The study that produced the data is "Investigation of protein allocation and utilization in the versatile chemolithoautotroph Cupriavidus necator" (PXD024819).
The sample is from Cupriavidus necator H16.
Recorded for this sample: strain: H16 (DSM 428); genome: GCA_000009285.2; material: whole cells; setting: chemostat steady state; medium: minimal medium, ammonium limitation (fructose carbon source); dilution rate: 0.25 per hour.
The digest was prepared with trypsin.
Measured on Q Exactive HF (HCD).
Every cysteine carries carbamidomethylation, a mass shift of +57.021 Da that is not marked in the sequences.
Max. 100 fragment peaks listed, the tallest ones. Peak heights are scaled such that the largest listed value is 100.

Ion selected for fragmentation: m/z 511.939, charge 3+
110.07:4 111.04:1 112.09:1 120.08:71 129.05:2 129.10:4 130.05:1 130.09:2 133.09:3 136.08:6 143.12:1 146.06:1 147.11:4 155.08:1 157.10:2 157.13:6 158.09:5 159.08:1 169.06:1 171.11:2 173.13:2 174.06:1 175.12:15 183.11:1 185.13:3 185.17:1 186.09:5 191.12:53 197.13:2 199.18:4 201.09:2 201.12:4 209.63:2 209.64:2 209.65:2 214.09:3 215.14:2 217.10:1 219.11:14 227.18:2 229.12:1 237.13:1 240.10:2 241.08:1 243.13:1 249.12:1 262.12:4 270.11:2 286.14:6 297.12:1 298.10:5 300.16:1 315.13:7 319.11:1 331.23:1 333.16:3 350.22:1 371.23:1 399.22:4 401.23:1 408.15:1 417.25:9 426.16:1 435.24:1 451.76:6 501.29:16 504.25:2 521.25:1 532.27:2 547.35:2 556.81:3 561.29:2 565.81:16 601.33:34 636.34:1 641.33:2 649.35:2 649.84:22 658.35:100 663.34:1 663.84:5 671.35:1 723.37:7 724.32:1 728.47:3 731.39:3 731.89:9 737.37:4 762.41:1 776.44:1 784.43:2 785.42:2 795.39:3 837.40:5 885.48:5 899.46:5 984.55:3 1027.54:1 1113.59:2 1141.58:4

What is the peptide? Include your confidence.
AFNAEVTLRDIER
Match probability: 0.99

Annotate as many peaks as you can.
  175.12 y1
  417.25 y3
  532.27 y4
  401.23 y6++
  451.76 y7++
  501.29 y8++
  565.81 y9++
  601.33 y10++
  658.35 y11++
  731.89 y12++
  219.11 b2
  333.16 b3
  158.09 y1-NH3
  671.35 y5-NH3
  784.43 y6-NH3
  885.48 y7-NH3
  984.55 y8-NH3
  1113.59 y9-NH3
  556.81 y9-H2O++
  649.35 y11-H2O++
  649.84 y11-NH3++
  723.37 y12-NH3++
  191.12 a2
  173.13 internal-VT-CO
  183.11 internal-VT-H2O
  186.09 internal-NA
  197.13 internal-TL-H2O
  201.09 internal-AE
  201.12 internal-VT
  215.14 internal-TL
  229.12 internal-EV
  243.13 internal-IE
  262.12 internal-FN
  297.12 internal-NAE-H2O
  300.16 internal-AEV
  315.13 internal-NAE
  112.09 Imm-R-NH3
  120.08 Imm-F

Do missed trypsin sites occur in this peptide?
n = 1; after R9.

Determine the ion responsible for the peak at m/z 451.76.
Ion: y7++. m/z: 451.76. Corresponds to the last 7 residues (TLRDIER), charge 2+.

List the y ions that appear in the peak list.
y1, y3, y4, y6, y7, y8, y9, y10, y11 and y12.

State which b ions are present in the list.
b2 and b3.